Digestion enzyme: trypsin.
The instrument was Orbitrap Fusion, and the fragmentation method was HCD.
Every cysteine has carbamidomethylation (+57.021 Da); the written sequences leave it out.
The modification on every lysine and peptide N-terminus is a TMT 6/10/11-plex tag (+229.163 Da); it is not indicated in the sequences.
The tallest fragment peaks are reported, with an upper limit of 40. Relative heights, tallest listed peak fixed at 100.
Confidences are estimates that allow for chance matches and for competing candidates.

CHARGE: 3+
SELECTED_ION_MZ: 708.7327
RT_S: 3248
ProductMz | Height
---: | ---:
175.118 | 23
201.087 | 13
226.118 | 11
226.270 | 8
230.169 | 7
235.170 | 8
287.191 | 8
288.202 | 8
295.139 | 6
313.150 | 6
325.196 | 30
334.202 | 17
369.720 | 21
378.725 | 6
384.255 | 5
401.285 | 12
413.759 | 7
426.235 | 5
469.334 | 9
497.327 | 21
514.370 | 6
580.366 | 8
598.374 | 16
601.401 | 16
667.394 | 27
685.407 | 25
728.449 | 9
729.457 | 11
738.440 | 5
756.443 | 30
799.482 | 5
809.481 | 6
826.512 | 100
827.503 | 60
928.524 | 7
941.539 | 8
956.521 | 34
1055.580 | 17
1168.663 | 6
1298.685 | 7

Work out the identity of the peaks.
175.12: y1 +R | 288.20: y2 +L | 401.29: y3 +L | 514.37: y4 +I | 601.40: y5 +S | 729.46: y6 +Q | 826.51: y7 +P | 413.76: y7(2+) | 941.54: y8 +D | 1055.58: y9 +N | 1168.66: y10 +L | 287.19: b1 +G | 497.33: b3 +PI | 598.37: b4 +T | 685.41: b5 +S | 756.44: b6 +A | 956.52: b8 +AE | 1298.69: b11 +LND | 384.26: y3-NH3 | 580.37: b4-H2O | 667.39: b5-H2O | 738.44: b6-H2O | 469.33: a3 | 728.45: a6 | 928.52: a8 | 201.09: int. AE | 226.12: int. PQ | 295.14: int. PQS-H2O | 313.15: int. PQS | 426.24: int. PQSI | 230.17: intact tag

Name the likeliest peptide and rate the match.
GPITSAAELNDPQSILLR
Match probability: 0.99

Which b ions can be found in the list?
b1, b3, b4, b5, b6, b8 and b11.

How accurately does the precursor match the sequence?
theoretical_mz=708.7336; error=-1.2 ppm.

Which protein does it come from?
Endoglin (ENG, P17813), residues 154 to 171.